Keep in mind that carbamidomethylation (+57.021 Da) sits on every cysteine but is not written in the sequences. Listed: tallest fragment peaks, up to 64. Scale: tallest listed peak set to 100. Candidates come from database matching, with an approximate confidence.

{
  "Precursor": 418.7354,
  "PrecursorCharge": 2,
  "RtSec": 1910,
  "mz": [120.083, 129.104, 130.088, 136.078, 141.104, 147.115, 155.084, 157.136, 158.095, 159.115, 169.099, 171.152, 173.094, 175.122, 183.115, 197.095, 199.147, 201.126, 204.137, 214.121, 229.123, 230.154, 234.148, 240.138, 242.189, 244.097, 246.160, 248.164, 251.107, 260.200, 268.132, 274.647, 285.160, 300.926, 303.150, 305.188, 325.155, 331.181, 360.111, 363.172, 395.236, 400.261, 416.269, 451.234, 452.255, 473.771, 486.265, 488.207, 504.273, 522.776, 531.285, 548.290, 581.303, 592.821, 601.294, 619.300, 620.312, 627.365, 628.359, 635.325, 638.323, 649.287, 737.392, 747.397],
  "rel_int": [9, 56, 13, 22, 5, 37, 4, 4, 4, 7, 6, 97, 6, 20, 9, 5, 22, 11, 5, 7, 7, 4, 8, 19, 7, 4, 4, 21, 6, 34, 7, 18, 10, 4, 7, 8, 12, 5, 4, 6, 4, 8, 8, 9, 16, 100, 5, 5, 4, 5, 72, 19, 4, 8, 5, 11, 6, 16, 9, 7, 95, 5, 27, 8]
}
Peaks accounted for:
- y1 +K, 147.12
- y2 +T, 248.16
- y3 +F, 395.24
- y4 +G, 452.26
- y5 +E, 581.30
- y6 +G, 638.32
- y7 +V, 737.39
- b2 +VV, 199.15
- y1-H2O, 129.10
- y1-NH3, 130.09
- y2-H2O, 230.15
- y6-H2O, 620.31
- a2, 171.15
- int GEG, 244.10
- immonium F, 120.08
Proposed sequence: VVGEGFTK
ID confidence: 0.99
Modifications: none; Calculated mass: 835.4440 Da; Precursor mass error: +14.7 ppm; Intensity explained: 41%; Backbone bonds with an ion: 7 of 7; Protein: YitT family protein (RAK27_06710, A0AAW9K1I8); Residues: 269-276; Taxon: Carnobacterium maltaromaticum; Observed mass: 835.456 Da

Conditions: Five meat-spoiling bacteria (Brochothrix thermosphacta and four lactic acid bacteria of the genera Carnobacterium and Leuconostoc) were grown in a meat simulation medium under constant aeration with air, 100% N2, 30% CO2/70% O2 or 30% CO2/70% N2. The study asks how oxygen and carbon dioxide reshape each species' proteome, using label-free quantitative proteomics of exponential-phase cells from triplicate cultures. Sample details: material: bacterial cells; medium: meat simulation medium; time: exponential growth phase. The protease here was trypsin. Instrument: Q Exactive HF-X (fragmentation by HCD).